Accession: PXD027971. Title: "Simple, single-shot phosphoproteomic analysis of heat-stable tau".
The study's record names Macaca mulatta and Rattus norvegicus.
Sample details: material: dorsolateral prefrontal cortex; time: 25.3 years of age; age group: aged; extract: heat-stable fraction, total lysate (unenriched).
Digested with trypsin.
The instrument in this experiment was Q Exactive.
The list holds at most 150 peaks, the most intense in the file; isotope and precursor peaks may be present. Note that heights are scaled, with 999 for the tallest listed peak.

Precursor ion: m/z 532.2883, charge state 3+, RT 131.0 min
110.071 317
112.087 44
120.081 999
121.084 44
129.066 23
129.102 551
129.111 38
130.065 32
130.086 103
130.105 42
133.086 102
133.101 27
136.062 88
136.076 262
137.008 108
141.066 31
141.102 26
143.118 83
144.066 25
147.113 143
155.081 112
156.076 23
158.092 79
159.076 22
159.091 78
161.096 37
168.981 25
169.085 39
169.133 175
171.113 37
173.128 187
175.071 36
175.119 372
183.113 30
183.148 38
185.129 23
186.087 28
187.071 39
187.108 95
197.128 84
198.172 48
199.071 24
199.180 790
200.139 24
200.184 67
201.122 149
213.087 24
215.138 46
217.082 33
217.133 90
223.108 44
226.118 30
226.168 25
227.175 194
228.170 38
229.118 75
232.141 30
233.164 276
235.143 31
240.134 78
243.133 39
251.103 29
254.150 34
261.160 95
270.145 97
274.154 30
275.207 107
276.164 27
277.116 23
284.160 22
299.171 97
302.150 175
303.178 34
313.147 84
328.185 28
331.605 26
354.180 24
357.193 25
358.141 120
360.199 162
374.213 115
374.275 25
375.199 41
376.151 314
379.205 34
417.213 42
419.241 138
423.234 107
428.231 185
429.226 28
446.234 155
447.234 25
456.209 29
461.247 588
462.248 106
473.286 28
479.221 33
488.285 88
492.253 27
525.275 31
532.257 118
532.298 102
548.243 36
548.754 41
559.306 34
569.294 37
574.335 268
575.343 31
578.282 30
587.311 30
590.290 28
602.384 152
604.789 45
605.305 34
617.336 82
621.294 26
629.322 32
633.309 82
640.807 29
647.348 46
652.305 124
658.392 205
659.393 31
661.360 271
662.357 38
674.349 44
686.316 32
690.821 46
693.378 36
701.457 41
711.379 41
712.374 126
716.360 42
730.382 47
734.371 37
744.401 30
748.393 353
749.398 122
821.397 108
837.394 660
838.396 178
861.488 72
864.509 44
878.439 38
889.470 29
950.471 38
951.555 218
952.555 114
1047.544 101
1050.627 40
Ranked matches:
* LFSSLGELSSISAQR	confident, 99%
Mods: none; Chemical formula: C69H115N19O24; Calculated mass: 1593.8362 Da; Error: +4.3 ppm; Explained intensity: 29%; Backbone bonds with an ion: 10 of 14; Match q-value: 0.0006; Protein match: SH3 and multiple ankyrin repeat domains protein 3 (SHANK3, F7G443); Neutral mass: 1593.843 Da
Fragment assignments:
  112.087 imm R-NH3
  120.081 imm F
  121.084 imm F iso1
  158.092 y1-NH3
  175.119 y1
  233.164 a2
  261.160 b2
  303.178 y2
  357.193 y3-NH3
  374.213 y3
  417.213 b4-H2O
  461.247 y4
  462.248 y4 iso1
  574.335 y5
  575.343 y5 iso1
  587.311 b6-H2O
  661.360 y6
  662.357 y6 iso1
  716.360 b7-H2O
  730.382 y7-H2O
  734.371 b7
  748.393 y7
  749.398 y7 iso1
  861.488 y8
  1047.544 y10
Another precursor seems to contribute: QGIFPVSYVEVVKK (3+, m/z 531.64): y1 147.113, b2 186.087, y2 275.207, b3 299.171, y3 374.275, y5 602.384, y6 701.457, y8 951.555